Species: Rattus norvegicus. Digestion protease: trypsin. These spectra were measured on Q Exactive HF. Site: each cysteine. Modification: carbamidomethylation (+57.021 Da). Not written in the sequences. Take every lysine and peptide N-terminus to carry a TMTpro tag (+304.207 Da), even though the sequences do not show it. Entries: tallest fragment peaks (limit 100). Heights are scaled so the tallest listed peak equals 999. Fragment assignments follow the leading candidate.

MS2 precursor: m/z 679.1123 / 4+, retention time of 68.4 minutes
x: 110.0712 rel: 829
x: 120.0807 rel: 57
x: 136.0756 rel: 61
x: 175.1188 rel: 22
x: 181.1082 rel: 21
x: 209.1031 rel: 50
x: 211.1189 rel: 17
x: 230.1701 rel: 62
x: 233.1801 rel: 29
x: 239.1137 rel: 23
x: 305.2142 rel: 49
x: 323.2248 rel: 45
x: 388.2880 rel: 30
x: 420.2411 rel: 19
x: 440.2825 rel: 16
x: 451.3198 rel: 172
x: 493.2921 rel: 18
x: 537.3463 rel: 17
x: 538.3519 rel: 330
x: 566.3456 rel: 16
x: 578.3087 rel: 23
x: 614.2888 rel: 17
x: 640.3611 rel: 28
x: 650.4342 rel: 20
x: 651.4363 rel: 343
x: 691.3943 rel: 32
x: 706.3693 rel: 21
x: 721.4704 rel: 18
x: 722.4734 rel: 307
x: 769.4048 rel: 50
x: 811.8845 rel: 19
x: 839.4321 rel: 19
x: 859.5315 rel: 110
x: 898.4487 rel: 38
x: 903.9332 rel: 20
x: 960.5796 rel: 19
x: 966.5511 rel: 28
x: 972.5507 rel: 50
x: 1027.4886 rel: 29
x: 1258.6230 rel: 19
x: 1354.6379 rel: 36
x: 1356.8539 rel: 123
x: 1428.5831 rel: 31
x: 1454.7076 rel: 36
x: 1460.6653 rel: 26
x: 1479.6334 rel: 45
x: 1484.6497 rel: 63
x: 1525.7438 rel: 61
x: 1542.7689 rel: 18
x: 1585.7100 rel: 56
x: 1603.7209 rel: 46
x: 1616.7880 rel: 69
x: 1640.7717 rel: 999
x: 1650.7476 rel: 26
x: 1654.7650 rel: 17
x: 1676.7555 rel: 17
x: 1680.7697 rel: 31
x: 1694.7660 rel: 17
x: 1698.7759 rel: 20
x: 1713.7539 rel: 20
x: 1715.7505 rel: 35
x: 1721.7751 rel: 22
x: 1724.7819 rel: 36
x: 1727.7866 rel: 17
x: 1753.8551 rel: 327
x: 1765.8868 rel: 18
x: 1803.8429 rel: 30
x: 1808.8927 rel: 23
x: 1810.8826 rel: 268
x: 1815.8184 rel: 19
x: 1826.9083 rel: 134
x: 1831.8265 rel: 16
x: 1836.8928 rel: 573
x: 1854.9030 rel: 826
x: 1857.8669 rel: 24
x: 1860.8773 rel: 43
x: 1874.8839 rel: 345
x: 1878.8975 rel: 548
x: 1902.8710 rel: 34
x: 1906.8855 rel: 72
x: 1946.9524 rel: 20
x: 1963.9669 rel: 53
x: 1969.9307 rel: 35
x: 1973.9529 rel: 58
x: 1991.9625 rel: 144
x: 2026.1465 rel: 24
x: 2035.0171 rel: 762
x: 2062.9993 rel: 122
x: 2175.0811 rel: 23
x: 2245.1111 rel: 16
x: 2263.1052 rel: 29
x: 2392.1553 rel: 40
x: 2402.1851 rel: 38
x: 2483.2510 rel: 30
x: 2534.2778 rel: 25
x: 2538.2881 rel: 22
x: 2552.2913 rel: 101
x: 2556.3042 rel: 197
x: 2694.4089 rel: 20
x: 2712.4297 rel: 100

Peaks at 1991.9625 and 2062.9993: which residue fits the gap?
A difference of 71.0368 is observed; it matches alanine (A), residue mass 71.0371.

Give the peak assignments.
y1 +K = 451.3198 | y2 +S = 538.3519 | y3 +L = 651.4363 | y4 +A = 722.4734 | y5 +H = 859.5315 | y6 +T = 960.5796 | b2 +ST = 493.2921 | b3 +F = 640.3611 | b4 +E = 769.4048 | b5 +E = 898.4487 | b6 +E = 1027.4886 | b10 = 1454.7076 | b11 +A = 1525.7438 | b12 +D = 1640.7717 | b13 +I = 1753.8551 | b14 +T = 1854.9030 | b15 +H = 1991.9625 | b16 +A = 2062.9993 | b18 +LS = 2263.1052 | b12-H2O^2 = 811.8845 | b14-H2O = 1836.8928 | b15-H2O = 1973.9529 | b18-H2O = 2245.1111 | a14 = 1826.9083 | a15 = 1963.9669 | a16 = 2035.0171 | internal HA-CO = 181.1082 | internal HA = 209.1031 | internal TH-CO = 211.1189 | internal TH = 239.1137 | imm(H) = 110.0712 | imm(F) = 120.0807 | intact tag = 305.2142

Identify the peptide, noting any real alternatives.
STFEEEGRDVADITHALSK (99%)

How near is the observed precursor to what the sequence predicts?
Theory gives m/z 679.1127; the error is then -0.5 ppm.

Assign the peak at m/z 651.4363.
You are looking at y3 at m/z 651.4363, which corresponds to the last 3 residues (LSK), charge 1+.

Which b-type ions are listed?
b2, b3, b4, b5, b6, b10, b11, b12, b13, b14, b15, b16 and b18.